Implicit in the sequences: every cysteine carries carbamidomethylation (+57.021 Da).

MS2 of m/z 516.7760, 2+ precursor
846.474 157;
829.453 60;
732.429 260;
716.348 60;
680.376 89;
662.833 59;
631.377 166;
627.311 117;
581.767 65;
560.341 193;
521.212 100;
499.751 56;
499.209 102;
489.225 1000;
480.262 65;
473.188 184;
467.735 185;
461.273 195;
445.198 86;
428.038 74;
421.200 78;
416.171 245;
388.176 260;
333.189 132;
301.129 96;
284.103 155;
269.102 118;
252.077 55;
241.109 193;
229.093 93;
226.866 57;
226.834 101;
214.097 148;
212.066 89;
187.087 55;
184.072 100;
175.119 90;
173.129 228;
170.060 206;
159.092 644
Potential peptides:
#1 WNTAVGASVK [99%]
Elemental formula: C46H73N13O14
Theoretical neutral mass: 1031.5400 Da
Precursor error: -2.5 ppm
Matched intensity: 30%
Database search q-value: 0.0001
Order not fixed by the main ion series: G6-K10
Labelled peaks: imm. W 159.092 | y8 732.429 | y5 461.273 | y6 560.341 | y7 631.377 | y9 846.474 | b2-NH3 284.103 | b2 301.129 | y9-NH3 829.453

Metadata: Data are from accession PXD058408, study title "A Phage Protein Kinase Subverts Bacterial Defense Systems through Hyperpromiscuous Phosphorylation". Sample from Escherichia coli. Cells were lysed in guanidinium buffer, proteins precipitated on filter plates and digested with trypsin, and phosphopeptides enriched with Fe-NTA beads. The sample: material: cells. The enzyme used for digestion was trypsin. The spectra were recorded with HCD fragmentation.